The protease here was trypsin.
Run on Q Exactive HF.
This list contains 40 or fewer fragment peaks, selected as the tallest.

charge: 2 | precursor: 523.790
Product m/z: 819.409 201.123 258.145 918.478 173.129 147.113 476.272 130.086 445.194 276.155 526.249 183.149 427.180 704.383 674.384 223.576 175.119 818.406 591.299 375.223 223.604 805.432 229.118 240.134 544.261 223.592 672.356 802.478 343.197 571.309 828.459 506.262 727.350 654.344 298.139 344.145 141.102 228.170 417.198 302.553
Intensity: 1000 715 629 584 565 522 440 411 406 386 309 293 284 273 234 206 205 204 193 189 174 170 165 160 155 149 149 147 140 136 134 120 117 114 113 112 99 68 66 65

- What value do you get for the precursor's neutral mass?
  From (m/z − 1.00728) × 2 we get 1045.565 Da.

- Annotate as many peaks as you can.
  y1-NH3 130.086, y1 147.113, internal TV-CO 173.129, internal TV 201.123, b2 228.170, internal DI 229.118, y2-H2O 258.145, y2 276.155, b3 343.197, internal DID 344.145, y3 375.223, internal DIDT 445.194, y4 476.272, b5 571.309, y5 591.299, b6-H2O 654.344, b6 672.356, y6 704.383, y7 819.409, y8 918.478

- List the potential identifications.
  KVDIDTVEK, confident

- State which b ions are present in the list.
  b2, b3, b5 and b6.

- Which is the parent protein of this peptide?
  T-complex protein 1 subunit epsilon (KK1_019940, A0A151U8U9), residues 261 to 269.

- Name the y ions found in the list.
  y1, y2, y3, y4, y5, y6, y7 and y8.

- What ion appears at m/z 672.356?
  The identity of the m/z 672.356 peak is b6: the first 6 residues (KVDIDT), charge 1+.